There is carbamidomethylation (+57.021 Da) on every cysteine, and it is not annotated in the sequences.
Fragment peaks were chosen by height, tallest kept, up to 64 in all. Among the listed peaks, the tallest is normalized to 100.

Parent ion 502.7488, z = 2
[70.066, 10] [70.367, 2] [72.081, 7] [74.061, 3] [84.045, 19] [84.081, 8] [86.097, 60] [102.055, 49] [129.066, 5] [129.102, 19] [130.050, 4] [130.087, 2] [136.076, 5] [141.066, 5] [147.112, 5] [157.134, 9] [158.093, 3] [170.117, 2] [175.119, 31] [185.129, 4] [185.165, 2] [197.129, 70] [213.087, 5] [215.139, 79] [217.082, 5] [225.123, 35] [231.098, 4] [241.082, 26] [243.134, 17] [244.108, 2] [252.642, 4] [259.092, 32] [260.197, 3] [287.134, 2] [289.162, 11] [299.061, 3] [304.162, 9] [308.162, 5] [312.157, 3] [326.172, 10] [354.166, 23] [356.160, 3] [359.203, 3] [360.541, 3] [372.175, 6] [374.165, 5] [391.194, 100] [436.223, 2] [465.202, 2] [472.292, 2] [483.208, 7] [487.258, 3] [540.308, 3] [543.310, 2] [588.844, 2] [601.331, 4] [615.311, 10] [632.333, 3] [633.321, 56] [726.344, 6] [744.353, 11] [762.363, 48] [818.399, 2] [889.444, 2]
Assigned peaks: 175.119 is y1 | 304.162 is y2 | 391.194 is y3 | 252.642 is y4^2 | 633.321 is y5 | 762.363 is y6 | 243.134 is b2 | 372.175 is b3 | 158.093 is y1-NH3 | 287.134 is y2-NH3 | 374.165 is y3-NH3 | 615.311 is y5-H2O | 308.162 is y5-H2O^2 | 744.353 is y6-H2O | 225.123 is b2-H2O | 354.166 is b3-H2O | 483.208 is b4-H2O | 102.055 is a1 | 215.139 is a2 | 217.082 is int SE | 231.098 is int EE-CO | 241.082 is int EE-H2O | 259.092 is int EE | 84.045 is immonium E-H2O | 86.097 is immonium L/I
Suggested sequence: ELEEISER, tentative / ELEELSER, tentative

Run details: The sample comes from Mus musculus. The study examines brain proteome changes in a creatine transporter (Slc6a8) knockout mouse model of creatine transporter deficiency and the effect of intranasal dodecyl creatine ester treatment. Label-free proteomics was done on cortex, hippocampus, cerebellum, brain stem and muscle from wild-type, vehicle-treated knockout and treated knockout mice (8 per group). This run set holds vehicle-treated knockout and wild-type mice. Proteolysis was carried out with trypsin. Acquired on Q Exactive HF with HCD.